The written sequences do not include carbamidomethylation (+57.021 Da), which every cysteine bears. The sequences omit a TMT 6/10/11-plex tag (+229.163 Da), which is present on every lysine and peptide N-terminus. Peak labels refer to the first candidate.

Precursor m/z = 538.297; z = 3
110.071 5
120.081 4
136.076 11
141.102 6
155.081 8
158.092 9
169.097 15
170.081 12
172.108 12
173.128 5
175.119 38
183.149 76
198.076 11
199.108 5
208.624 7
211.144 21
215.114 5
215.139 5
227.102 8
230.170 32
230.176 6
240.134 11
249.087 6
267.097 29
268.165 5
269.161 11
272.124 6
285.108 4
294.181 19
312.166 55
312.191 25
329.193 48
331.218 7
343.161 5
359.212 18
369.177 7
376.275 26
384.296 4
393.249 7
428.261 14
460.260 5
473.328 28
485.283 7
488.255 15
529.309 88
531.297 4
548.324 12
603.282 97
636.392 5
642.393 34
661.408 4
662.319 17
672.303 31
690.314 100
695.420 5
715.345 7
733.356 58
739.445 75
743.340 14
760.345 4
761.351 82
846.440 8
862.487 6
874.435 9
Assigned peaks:
175.119  y1
329.193  y3
428.261  y4
529.309  y5
642.393  y6
739.445  y7
359.212  b1
488.255  b2
603.282  b3
690.314  b4
761.351  b5
874.435  b6
158.092  y1-NH3
215.114  y2-NH3
312.166  y3-NH3
672.303  b4-H2O
743.340  b5-H2O
331.218  a1
460.260  a2
662.319  a4
733.356  a5
846.440  a6
155.081  internal PG
183.149  internal IP-CO
211.144  internal IP
215.139  internal IT
294.181  internal PIT-H2O
312.191  internal PIT
230.170  tag ion
Sequences that fit: {"EEDSAIPITVPGR": 0.99}
Modifications: only the fixed ones
Chemical formula: C67[13C]4H118N17[15N]O24
Calculated mass: 1611.8671 Da
From protein: AT-rich interactive domain-containing protein 3A (ARID3A, Q99856)
Location: 400-412
Organism: Homo sapiens
Neutral mass: 1611.869 Da
Order not shown by the fragments: P11-G12

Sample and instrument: Sample source (organism): Homo sapiens. Recorded for this sample: run type: fraction series; material: cells; fraction: 1. The peptides result from digestion with trypsin. Run on Q Exactive HF, fragmented with HCD.